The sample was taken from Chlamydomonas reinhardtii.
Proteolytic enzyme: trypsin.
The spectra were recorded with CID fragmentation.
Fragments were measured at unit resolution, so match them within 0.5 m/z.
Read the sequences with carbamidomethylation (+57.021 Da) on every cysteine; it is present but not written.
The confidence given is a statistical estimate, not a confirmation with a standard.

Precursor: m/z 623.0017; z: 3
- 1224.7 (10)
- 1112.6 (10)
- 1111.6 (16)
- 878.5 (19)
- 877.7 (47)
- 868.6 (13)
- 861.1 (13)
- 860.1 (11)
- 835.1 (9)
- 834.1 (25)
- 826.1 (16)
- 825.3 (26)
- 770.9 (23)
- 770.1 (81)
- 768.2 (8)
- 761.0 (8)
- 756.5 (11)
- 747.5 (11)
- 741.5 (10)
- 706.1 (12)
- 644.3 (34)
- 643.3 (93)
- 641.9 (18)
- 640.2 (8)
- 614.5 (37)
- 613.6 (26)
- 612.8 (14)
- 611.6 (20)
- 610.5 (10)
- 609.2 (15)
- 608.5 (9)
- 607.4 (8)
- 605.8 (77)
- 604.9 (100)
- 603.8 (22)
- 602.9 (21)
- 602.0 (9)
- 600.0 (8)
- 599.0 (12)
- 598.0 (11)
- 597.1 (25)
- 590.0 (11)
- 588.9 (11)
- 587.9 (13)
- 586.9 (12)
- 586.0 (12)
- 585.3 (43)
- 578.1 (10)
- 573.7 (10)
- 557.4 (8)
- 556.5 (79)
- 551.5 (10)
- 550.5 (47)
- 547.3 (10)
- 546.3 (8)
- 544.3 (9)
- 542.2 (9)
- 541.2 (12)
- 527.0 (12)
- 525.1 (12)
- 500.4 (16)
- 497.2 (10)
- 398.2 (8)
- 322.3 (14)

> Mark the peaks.
643.3	y6
770.1	y16++
556.5	b12++ or y17+++
877.7	y18++
585.3	b6
644.3	y6 13C
834.1	y17++
603.8	b13-H2O++
641.9	y13++
500.4	y10++
1111.6	b12
322.3	y6++
861.1	b18++
706.1	y14++
756.5	y7
747.5	b16++
547.3	b12-H2O++
741.5	y15++
1224.7	b13
1112.6	b12 13C
546.3	y5
761.0	y16-H2O++

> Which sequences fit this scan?
#1 ISQGAKPGEGGELPGDKVK [99%]

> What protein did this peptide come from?
glutamate synthase (NADH) (CHLRE_13g592200v5, A0A2K3D151), residues 1072 to 1090.

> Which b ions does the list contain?
b6, b12, b13, b16 and b18.

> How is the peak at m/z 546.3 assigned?
Identity of m/z 546.3: y5 - the last 5 residues (GDKVK), charge 1+.

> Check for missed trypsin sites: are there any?
1 altogether: after K17.